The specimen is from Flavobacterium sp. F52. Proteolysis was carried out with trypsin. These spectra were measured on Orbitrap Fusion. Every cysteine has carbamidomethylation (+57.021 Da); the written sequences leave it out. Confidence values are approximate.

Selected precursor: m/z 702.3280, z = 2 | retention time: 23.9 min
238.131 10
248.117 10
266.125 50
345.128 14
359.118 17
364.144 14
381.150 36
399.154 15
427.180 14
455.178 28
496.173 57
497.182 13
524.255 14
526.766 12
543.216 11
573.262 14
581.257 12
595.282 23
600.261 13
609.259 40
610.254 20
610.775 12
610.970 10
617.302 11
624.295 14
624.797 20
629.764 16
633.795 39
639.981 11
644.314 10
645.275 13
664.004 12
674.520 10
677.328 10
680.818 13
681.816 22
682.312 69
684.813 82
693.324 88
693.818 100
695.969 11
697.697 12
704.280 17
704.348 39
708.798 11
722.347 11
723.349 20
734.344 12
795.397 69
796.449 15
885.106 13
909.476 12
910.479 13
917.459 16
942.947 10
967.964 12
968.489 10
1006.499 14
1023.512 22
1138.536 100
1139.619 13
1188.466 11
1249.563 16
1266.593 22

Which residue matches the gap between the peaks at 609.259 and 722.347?
gap=113.088; residue=leucine or isoleucine (L/I); residue mass=113.084

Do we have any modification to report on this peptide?
Modifications to report: none.

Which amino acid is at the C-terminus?
R = arginine.

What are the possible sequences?
HQDDIISGEFSR
Chance of being right: 99%

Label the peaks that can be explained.
1138.536 → y10
693.818 → precursor-NH3++
693.324 → precursor-H2O++
795.397 → y7
682.312 → y6
496.173 → b4
266.125 → b2
609.259 → b5
633.795 → y11++
381.150 → b3
595.282 → y5
1266.593 → y11
1023.512 → y9
624.797 → y11-H2O++
359.118 → int QDD
1249.563 → y11-NH3
722.347 → b6
238.131 → a2
248.117 → b2-H2O